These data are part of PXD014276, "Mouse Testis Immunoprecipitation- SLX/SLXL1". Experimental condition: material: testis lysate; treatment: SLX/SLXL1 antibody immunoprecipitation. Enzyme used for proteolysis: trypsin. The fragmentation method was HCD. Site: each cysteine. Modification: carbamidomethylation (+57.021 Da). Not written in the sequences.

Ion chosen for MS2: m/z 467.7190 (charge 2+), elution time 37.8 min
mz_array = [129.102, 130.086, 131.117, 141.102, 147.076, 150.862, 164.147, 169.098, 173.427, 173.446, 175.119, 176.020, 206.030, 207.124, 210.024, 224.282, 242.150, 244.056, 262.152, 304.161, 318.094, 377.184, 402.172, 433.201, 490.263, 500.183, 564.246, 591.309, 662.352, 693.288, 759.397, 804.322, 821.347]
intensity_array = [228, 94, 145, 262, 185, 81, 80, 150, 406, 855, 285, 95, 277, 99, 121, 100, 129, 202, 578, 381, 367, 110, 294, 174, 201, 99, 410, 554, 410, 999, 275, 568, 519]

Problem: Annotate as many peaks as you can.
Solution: y5 (693.288) | y6-NH3 (804.322) | y6 (821.347) | y4 (564.246) | y2 (304.161) | y6-H2O(2+) (402.172) | y1 (175.119) | y3 (433.201) | b2 (242.150)

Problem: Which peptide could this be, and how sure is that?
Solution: IQEMEER
Confidence: 99%

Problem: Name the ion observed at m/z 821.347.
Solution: At m/z 821.347 the ion is y6, which denotes the last 6 residues (QEMEER), charge 1+.

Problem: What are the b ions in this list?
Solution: b2.